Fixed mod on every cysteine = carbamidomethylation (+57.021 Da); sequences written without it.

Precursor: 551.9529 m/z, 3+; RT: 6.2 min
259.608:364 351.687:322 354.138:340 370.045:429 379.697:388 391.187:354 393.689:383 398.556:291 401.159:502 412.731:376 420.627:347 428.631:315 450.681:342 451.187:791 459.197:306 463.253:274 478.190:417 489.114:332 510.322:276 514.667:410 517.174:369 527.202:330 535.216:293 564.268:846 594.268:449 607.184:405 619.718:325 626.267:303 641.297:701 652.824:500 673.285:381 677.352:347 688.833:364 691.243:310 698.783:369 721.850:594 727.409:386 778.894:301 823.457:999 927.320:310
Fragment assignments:
int. ESH 354.138
b10-NH3++ 564.268
b11++ 641.297
y11++ 652.824
b12-H2O++ 688.833
y7+ 823.457
Sequence: VLHHDQTPESHILK, probability 35%; something unlisted, probability 65%

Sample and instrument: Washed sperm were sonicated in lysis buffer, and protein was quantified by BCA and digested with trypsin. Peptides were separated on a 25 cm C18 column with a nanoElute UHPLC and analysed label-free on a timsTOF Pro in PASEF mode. Proteins were digested with trypsin. Acquisition instrument: timsTOF Pro.